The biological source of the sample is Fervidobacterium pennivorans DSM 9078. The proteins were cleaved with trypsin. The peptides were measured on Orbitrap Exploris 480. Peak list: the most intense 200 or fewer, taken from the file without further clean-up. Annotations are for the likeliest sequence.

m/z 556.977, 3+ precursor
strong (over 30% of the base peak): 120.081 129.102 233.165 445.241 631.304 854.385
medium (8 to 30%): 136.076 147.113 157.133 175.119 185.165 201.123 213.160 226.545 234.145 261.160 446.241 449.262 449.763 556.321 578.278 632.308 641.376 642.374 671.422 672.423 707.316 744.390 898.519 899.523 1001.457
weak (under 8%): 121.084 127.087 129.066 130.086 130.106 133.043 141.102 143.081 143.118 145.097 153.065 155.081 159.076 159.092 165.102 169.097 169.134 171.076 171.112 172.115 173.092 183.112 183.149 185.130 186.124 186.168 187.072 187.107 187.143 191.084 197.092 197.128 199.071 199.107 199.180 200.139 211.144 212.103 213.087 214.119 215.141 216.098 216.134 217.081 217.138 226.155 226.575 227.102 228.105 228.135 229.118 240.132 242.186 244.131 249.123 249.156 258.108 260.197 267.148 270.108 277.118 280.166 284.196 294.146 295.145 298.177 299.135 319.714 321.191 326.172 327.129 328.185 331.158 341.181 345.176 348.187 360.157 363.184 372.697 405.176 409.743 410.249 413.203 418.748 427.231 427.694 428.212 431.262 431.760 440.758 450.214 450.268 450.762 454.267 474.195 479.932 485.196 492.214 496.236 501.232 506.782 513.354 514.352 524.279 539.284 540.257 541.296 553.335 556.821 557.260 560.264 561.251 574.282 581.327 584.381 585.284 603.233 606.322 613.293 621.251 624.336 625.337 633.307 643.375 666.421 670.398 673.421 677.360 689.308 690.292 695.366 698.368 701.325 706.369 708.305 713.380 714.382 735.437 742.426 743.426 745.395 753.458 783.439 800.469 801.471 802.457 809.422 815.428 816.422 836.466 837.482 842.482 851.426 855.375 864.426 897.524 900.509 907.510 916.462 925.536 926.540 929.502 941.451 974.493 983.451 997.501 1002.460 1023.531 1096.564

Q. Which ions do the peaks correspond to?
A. {"129.10": "y1-H2O", "445.24": "y4", "631.30": "y6", "744.39": "y7", "185.17": "a2", "234.15": "y2", "147.11": "y1", "632.31": "y6 M+1", "213.16": "b2", "446.24": "y4 M+1", "925.54": "b9", "214.12": "y4-H2O^2", "428.21": "y4-NH3", "745.40": "y7 M+1", "815.43": "y8", "130.09": "y1-NH3", "326.17": "PDL internal", "299.14": "PNS internal", "926.54": "b9 M+1", "454.27": "b9-H2O^2", "666.42": "b6", "418.75": "b8-H2O^2", "216.13": "y2-H2O", "574.28": "y5", "130.11": "y1-H2O M+1", "427.23": "y4-H2O", "753.46": "b7", "633.31": "y6 M+2", "735.44": "b7-H2O", "348.19": "y3", "341.18": "KPD internal", "372.70": "y7^2", "413.20": "PDLS internal", "211.14": "b4-NH3^2", "553.34": "b5", "331.16": "y3-NH3", "186.17": "a2 M+1", "613.29": "y6-H2O"}

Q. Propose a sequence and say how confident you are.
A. LVKPDLSTALGEPNSK
Reliability: 99%
Probable co-eluting peptide: LFFEQSESK [z=2] - b2 261.16, y5 578.28, y6 707.32, y7 854.39, y8 1001.46